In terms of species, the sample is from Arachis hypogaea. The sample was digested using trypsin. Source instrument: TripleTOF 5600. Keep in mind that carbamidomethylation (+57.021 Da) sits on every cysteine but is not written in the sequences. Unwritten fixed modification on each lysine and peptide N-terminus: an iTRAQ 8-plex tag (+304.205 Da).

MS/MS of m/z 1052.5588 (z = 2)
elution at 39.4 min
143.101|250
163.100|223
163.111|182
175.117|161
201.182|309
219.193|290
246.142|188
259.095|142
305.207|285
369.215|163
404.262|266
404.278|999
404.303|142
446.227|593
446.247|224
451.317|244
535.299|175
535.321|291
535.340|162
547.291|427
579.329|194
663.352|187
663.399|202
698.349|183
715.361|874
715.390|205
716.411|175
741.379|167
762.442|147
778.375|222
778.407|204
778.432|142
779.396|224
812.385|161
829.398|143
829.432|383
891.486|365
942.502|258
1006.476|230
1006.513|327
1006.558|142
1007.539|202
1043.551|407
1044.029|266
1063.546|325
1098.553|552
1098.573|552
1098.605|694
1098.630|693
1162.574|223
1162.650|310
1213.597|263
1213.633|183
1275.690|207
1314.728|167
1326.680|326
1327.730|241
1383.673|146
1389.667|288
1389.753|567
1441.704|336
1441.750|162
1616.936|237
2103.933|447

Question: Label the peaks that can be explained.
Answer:
175.117  y_1
446.227  y_4
547.291  y_5
715.361  y_7
829.432  y_8
942.502  y_9
1098.605  y_11
1213.633  y_12
1326.680  y_13
1441.750  y_14
404.278  b_1
535.321  b_2
778.407  b_4
891.486  b_5
1006.513  b_6
1063.546  b_7
1275.690  b_9
1389.753  b_10
698.349  y_7-NH3
812.385  y_8-NH3
1043.551  prec-H2O^2
1044.029  prec-NH3^2

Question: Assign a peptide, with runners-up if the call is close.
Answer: VMQDIDGVLNPATPSSR (confidence 0.99)